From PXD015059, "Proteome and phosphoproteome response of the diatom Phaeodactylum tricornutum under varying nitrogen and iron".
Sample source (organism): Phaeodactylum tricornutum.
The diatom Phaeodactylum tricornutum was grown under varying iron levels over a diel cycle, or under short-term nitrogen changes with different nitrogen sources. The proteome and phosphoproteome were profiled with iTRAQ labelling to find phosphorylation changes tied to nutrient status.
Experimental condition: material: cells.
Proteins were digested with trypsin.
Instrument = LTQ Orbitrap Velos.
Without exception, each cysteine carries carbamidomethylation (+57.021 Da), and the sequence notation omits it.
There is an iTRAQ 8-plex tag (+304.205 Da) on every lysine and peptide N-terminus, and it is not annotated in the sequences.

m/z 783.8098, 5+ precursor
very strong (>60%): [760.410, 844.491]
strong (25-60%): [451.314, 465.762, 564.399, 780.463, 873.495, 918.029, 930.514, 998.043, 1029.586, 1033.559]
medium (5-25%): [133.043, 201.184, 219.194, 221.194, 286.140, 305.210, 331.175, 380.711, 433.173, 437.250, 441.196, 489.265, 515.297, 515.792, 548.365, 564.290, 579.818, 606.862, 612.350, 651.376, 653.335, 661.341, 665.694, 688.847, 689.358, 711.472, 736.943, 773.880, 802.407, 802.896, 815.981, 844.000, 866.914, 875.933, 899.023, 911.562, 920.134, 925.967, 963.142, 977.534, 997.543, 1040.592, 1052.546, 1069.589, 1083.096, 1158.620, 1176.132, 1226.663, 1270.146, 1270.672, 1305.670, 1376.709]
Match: GSDPVLGVEM(+15.99)ASTGEVACFGASKEEAFLK (99%)
Formula: C150[13C]21H276N41[15N]3O55S2
Monoisotopic mass: 3914.0210 Da
Share of listed intensity explained: 68%
Species: Phaeodactylum tricornutum
Neutral mass: 3914.013 Da
Labelled peaks: 844.491 y10^2, 760.410 b5, 451.314 y1, 998.043 y12^2, 918.029 y11^2, 873.495 b6, 1033.559 y13^2, 930.514 b7, 1029.586 b8, 564.399 y2, 780.463 y8^2, 564.290 b3, 815.981 y9^2, 711.472 y3, 133.043 imm C(cam), 736.943 y7^2, 661.341 b4, 1305.670 b10, 612.350 y11^3, 1176.132 y16^2, 305.210 tag ion, 1083.096 y14^2, 1040.592 y6, 1158.620 b9, 433.173 internal GVEM(+15.99), 665.694 y12^3, 911.562 y5, 1376.709 b11, 1270.146 y18^2, 286.140 internal GVE, 1226.663 y17^2, 1052.546 y24^3